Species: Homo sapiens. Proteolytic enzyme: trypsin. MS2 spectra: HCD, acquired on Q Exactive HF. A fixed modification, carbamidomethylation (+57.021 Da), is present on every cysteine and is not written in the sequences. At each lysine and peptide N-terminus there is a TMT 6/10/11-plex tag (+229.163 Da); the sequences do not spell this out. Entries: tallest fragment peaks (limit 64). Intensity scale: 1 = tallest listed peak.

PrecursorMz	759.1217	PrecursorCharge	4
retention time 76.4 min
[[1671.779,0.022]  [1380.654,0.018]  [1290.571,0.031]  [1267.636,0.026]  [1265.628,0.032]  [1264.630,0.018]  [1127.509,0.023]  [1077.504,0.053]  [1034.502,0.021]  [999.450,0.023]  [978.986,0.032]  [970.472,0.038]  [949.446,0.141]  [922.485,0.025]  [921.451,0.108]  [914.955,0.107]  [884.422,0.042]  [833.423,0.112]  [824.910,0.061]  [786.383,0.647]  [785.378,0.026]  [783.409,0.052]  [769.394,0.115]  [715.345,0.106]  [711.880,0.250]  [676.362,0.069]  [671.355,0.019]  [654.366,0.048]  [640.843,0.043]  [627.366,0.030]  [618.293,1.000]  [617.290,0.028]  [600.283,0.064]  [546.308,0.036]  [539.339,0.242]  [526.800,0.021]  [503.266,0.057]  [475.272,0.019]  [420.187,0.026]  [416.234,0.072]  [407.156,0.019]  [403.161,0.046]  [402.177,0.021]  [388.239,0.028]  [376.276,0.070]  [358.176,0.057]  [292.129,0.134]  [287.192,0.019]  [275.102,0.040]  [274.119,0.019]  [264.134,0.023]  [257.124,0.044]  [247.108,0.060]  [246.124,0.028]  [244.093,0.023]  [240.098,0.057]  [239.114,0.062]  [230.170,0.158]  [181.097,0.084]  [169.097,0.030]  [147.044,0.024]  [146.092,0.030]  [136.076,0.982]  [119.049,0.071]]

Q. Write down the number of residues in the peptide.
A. The peptide is 22 residues long.

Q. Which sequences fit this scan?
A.
  GESDPAYQQYQDAANNLREDYK - 0.99

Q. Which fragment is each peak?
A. 376.28 = y1+ | 539.34 = y2+ | 654.37 = y3+ | 783.41 = y4+ | 526.80 = y6++ | 640.84 = y8++ | 676.36 = y9++ | 711.88 = y10++ | 769.39 = y11++ | 833.42 = y12++ | 914.96 = y13++ | 978.99 = y14++ | 287.19 = b1+ | 416.23 = b2+ | 503.27 = b3+ | 618.29 = b4+ | 715.35 = b5+ | 786.38 = b6+ | 949.45 = b7+ | 1077.50 = b8+ | 922.49 = y5-NH3+ | 824.91 = y12-NH3++ | 970.47 = y14-NH3++ | 1034.50 = y15-NH3++ | 600.28 = b4-H2O+ | 388.24 = a2+ | 475.27 = a3+ | 921.45 = a7+ | 169.10 = internal PA | 244.09 = internal QD | 257.12 = internal QQ | 264.13 = internal YQ-CO | 292.13 = internal YQ | 407.16 = internal YQD | 420.19 = internal YQQ | 136.08 = Y immonium | 230.17 = intact tag

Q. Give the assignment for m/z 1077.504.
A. The annotation at m/z 1077.504 is b8+, which stands for the first 8 residues (GESDPAYQ), charge 1+.